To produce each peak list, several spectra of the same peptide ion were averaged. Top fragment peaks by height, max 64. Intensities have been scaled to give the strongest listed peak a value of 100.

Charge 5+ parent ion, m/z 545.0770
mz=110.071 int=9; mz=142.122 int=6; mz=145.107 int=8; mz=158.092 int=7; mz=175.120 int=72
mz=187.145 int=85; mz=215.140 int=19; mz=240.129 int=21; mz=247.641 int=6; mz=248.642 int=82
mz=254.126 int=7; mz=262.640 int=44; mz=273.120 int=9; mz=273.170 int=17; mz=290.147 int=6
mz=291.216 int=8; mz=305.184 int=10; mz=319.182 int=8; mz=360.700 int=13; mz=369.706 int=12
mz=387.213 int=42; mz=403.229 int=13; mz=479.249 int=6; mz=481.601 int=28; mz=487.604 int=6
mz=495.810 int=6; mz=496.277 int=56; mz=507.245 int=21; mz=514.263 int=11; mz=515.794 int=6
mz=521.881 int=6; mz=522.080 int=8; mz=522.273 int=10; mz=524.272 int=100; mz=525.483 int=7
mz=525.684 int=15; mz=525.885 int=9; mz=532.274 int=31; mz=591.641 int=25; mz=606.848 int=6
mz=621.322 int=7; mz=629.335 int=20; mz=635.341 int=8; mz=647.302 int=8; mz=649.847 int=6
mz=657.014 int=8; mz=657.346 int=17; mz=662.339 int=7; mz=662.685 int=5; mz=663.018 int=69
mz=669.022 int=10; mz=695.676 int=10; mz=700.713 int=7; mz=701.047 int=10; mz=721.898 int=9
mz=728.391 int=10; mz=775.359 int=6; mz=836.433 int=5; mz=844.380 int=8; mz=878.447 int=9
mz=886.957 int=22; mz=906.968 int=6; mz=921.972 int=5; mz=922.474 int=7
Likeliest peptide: (itraq4)-QNHITITNDK(itraq4)GRLS(ph)QDEIDR
Certainty: 95%
Competing matches: n/a
Mods: an iTRAQ 4-plex tag on the N-terminus, an iTRAQ 4-plex tag on K10 and phosphorylation on S14
Calculated monoisotopic mass: 2720.3487 Da
Share of listed intensity explained: 60%
Stretches of unproven order: I6-D9, K10-S14
Fragment annotation:
ion	m/z
b_3	524.272
internal-IT-CO	187.145
y_1	175.120
a_3	496.277
b_3^2+	262.640
b_2	387.213
y_4	532.274
y_14-H3PO4^2+	886.957
b_3-NH3	507.245
internal-IT	215.140
b_1	273.170
precursor-H3PO4^5+ M+1	525.684
y_3	403.229
b_5-H2O^2+	360.700
b_5^2+	369.706
y_11^3+	514.263
y_16^3+	695.676
precursor-H3PO4^5+ M+2	525.885
immonium H	110.071
y_2-NH3	273.120
y_11-H3PO4^2+	721.898
cleaved tag	145.107
y_5	647.302
y_7-H3PO4	844.380
b_4^2+	319.182
y_1-NH3	158.092
precursor-H3PO4^5+	525.483
b_3-NH3^2+	254.126
y_2	290.147
y_6	775.359
y_13-H3PO4^2+	836.433

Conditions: The sample originates from Plasmodium falciparum. Spectra were acquired by HCD fragmentation.